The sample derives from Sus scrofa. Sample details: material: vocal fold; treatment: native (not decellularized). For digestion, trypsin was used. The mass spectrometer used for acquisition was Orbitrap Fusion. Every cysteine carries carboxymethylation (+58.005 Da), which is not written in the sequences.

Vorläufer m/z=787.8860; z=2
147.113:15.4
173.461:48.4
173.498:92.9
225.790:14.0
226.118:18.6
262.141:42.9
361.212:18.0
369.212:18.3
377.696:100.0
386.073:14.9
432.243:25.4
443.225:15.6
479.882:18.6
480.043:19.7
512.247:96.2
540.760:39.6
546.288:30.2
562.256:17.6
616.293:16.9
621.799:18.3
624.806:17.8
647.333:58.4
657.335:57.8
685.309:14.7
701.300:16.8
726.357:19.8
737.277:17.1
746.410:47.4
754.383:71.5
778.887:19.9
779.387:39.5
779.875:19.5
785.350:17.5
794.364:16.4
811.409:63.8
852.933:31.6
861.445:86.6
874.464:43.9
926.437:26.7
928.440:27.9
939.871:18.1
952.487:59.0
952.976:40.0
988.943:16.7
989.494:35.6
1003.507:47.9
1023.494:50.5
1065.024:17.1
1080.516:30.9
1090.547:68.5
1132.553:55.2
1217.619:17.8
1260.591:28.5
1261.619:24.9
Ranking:
#1 LGGSQEEQVTNAVDK (firm, 99%)
Mods: none
Calculated monoisotopic mass: 1573.7584 Da
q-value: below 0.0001
Observed mass: 1573.757 Da
Residues the ladder does not order: L1-S4
Peak annotations:
147.113:15.4 [y1]
173.461:48.4 [?]
173.498:92.9 [?]
225.790:14.0 [?]
226.118:18.6 [?]
262.141:42.9 [y2]
361.212:18.0 [y3]
369.212:18.3 [?]
377.696:100.0 [?]
386.073:14.9 [?]
432.243:25.4 [y4]
443.225:15.6 [b5]
479.882:18.6 [?]
480.043:19.7 [?]
512.247:96.2 [?]
540.760:39.6 [?]
546.288:30.2 [y5]
562.256:17.6 [?]
616.293:16.9 [?]
621.799:18.3 [y11-H2O++]
624.806:17.8 [?]
647.333:58.4 [y6]
657.335:57.8 [?]
685.309:14.7 [?]
701.300:16.8 [b7]
726.357:19.8 [?]
737.277:17.1 [?]
746.410:47.4 [y7]
754.383:71.5 [?]
778.887:19.9 [precursor-H2O++]
779.387:39.5 [precursor-NH3++]
779.875:19.5 [?]
785.350:17.5 [?]
794.364:16.4 [?]
811.409:63.8 [?]
852.933:31.6 [?]
861.445:86.6 [?]
874.464:43.9 [y8]
926.437:26.7 [?]
928.440:27.9 [b9]
939.871:18.1 [?]
952.487:59.0 [?]
952.976:40.0 [?]
988.943:16.7 [?]
989.494:35.6 [?]
1003.507:47.9 [y9]
1023.494:50.5 [?]
1065.024:17.1 [?]
1080.516:30.9 [?]
1090.547:68.5 [?]
1132.553:55.2 [y10]
1217.619:17.8 [?]
1260.591:28.5 [y11]
1261.619:24.9 [?]